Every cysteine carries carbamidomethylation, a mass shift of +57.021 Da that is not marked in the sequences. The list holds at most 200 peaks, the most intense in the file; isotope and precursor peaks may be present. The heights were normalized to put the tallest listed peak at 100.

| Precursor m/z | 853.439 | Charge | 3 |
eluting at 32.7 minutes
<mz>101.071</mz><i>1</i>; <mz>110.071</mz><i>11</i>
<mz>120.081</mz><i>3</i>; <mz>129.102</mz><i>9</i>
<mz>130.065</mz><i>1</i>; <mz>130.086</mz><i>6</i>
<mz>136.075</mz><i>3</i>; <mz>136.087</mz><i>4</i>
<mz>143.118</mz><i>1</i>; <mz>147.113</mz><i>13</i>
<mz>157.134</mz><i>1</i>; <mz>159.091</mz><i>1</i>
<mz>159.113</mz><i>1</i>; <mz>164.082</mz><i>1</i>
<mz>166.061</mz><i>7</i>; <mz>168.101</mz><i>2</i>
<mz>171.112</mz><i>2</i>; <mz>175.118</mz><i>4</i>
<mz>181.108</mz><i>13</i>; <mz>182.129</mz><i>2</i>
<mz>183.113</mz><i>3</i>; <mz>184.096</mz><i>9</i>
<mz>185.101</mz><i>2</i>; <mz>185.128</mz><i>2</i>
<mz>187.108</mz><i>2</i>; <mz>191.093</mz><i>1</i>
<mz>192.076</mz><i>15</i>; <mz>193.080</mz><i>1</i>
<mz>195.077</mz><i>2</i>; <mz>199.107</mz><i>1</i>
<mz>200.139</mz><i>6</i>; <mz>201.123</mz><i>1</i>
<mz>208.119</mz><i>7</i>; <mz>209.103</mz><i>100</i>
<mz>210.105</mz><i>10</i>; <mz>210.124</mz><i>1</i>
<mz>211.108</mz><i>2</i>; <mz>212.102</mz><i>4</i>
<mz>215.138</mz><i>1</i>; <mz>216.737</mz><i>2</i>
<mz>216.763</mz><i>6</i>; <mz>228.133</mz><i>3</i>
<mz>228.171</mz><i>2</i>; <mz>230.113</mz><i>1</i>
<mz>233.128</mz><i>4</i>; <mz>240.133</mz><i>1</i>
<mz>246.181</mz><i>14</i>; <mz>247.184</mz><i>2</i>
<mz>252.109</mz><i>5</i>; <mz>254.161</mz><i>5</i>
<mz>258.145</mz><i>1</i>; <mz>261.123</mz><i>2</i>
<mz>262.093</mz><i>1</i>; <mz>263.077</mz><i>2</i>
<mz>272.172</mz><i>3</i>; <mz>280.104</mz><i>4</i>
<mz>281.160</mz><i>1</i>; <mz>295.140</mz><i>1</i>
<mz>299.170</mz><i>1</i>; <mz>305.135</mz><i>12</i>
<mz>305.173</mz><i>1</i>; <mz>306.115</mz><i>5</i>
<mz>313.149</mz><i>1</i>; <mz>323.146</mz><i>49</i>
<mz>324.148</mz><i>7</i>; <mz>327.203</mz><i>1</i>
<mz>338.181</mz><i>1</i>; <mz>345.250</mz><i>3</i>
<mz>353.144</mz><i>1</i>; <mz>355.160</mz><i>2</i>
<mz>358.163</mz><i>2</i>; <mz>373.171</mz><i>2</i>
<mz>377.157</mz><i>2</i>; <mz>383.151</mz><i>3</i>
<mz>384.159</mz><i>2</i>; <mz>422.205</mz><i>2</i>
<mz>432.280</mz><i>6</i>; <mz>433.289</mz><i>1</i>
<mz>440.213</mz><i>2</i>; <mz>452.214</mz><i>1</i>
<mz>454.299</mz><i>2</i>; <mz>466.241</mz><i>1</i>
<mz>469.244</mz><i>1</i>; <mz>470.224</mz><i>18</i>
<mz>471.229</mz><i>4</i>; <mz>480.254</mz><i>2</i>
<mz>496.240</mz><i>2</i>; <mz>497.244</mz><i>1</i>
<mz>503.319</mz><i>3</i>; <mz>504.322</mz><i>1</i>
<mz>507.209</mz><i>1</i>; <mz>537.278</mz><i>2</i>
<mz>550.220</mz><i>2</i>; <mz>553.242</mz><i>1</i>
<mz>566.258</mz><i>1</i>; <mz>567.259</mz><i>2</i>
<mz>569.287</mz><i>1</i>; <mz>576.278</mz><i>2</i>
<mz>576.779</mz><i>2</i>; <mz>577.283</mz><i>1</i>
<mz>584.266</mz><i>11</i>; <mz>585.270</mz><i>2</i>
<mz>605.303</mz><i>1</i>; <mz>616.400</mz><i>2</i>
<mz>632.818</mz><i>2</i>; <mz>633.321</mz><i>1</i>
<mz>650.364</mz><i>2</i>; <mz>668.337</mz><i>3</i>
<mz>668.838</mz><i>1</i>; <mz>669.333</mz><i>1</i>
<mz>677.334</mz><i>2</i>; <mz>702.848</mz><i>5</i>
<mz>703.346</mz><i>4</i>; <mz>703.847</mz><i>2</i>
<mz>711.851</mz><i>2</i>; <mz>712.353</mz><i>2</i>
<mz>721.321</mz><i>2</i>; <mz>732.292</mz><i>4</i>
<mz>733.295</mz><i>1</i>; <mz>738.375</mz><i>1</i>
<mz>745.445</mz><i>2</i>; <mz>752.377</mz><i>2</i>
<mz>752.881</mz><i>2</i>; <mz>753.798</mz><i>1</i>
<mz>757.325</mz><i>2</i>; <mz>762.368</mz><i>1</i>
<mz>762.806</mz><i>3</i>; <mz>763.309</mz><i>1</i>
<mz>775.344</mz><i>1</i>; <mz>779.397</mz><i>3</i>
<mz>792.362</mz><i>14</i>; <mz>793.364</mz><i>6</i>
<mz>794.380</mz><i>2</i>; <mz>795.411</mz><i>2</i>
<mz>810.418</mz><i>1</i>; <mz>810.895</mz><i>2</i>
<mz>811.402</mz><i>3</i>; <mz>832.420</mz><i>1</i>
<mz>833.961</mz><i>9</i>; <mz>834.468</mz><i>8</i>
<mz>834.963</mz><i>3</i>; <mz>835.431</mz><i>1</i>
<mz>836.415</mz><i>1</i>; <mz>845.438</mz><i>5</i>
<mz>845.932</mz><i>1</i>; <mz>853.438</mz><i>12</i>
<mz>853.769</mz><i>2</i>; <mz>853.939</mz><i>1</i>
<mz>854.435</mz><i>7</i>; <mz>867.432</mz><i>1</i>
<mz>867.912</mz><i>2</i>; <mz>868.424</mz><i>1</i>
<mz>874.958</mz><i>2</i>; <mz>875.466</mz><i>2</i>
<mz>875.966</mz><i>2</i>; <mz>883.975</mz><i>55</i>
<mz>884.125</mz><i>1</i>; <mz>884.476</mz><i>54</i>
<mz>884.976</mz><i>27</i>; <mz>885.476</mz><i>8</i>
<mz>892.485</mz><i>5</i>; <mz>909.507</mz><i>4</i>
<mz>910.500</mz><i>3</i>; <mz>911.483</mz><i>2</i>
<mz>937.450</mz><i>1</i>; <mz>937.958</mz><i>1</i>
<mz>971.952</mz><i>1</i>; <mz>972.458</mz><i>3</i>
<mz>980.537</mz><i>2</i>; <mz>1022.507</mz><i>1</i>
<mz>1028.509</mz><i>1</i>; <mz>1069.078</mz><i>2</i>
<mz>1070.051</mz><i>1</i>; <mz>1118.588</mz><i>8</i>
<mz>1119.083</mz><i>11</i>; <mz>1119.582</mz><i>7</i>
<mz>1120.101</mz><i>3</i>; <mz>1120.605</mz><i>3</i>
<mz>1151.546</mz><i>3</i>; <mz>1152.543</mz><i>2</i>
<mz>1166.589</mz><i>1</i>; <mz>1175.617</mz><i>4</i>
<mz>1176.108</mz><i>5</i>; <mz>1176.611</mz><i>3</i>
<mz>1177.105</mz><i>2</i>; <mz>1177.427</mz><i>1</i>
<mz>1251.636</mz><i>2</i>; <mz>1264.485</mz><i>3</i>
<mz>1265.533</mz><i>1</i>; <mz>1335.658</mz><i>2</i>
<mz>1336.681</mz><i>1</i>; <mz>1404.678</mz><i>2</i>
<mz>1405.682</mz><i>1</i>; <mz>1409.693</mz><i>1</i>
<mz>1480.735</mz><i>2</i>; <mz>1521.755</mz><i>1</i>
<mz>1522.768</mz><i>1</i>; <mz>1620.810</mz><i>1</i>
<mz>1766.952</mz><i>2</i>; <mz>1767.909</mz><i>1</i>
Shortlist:
#1 AHNPTGVDPRPEQWK(succ)EIASVVK (0.90)
Modifications: succinylation on K15; Elemental formula: C113H176N32O36; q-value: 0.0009; Peptide ends: one end was not made by the enzyme; Order not fixed by the main ion series: A1-H2, G6-V7, P9-K15
Matched peaks: 101.071 = Imm-Q, 110.071 = Imm-H, 129.102 = y1-H2O, 130.086 = y1-NH3, 147.113 = y1, 157.134 = internal IA-CO, 159.091 = Imm-W, 159.113 = internal SV-CO, 171.112 = internal PT-CO, 181.108 = a2, 185.128 = internal IA, 187.108 = internal SV, 191.093 = b2-H2O, 199.107 = internal PT, 209.103 = b2, 210.105 = b2 13C, 211.108 = b2 13C2, 212.102 = internal NP, 228.171 = y2-H2O, 240.133 = internal TGV-H2O, 246.181 = y2, 247.184 = y2 13C, 252.109 = internal HN, 254.161 = internal PR, 258.145 = internal TGV, 261.123 = b5++, 295.140 = internal NPT-H2O, 305.135 = b3-H2O, 306.115 = b3-NH3, 313.149 = internal NPT, 323.146 = b3, 324.148 = b3 13C, 345.250 = y3, 355.160 = internal PEQ, 358.163 = internal K(succ)E, 373.171 = internal TGVD, 432.280 = y4, 466.241 = internal DPRP, 470.224 = internal PTGVD, 471.229 = internal PTGVD 13C, 480.254 = internal PRPE, 503.319 = y5, 504.322 = y5 13C, 616.400 = y6, 677.334 = b7, 745.445 = y7, 775.344 = b8-NH3, 792.362 = b8, 793.364 = b8 13C, 853.438 = parent+++, 853.769 = parent+++ 13C, 875.466 = y14-NH3++, 875.966 = y14-NH3++ 13C, 883.975 = y14++, 884.476 = y14++ 13C, 884.976 = y14++ 13C2, 885.476 = y14++ 13C3, 971.952 = b16++, 972.458 = b16++ 13C, 1070.051 = y18++, 1118.588 = y19++, 1119.083 = y19++ 13C, 1119.582 = y19++ 13C2, 1166.589 = y20-H2O++, 1766.952 = y14

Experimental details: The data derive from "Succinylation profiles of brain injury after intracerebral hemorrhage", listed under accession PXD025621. Taxonomy: Mus musculus. Conditions of this sample: strain: C57BL/6; material: brain tissue; treatment: sham (saline injection); time: 3 days after surgery; extract: succinyllysine-enriched peptides. Protease: trypsin. Which instrument and fragmentation? Q Exactive HF and HCD.